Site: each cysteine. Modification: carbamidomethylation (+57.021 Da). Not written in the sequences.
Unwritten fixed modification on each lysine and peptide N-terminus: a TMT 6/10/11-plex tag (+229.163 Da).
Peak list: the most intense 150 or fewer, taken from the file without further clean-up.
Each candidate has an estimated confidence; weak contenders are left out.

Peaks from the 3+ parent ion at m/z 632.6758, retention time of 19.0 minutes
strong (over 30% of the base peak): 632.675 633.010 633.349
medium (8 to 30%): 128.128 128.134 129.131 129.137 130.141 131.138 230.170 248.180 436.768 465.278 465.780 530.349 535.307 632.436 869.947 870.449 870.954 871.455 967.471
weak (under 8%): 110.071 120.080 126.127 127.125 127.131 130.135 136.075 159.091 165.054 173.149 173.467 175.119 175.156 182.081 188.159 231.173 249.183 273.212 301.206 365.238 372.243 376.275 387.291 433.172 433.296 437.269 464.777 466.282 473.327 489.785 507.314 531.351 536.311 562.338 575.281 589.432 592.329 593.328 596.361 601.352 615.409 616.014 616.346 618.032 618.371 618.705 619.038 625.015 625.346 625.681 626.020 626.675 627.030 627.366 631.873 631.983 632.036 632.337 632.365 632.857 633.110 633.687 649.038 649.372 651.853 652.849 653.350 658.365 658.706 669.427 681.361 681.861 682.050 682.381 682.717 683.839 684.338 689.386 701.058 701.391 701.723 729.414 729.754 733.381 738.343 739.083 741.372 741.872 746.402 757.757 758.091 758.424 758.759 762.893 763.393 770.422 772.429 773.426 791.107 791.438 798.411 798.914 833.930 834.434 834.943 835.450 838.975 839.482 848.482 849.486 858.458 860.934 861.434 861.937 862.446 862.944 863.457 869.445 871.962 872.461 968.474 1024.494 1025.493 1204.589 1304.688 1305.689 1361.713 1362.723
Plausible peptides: no confident match
Neutral mass: 1895.006 Da

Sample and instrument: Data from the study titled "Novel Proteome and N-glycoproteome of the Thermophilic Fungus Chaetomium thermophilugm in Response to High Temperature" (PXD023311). Derived from Thermochaetoides thermophila. Sample conditions: strain: CGMCC 3.17990; material: mycelium; medium: CCM medium; time: 3 days growth; temperature: 30, 50 and 55 °C mixed in one TMT set; fraction: 18. Protease for the digest: trypsin. Instrument and fragmentation method: Q Exactive Plus, HCD.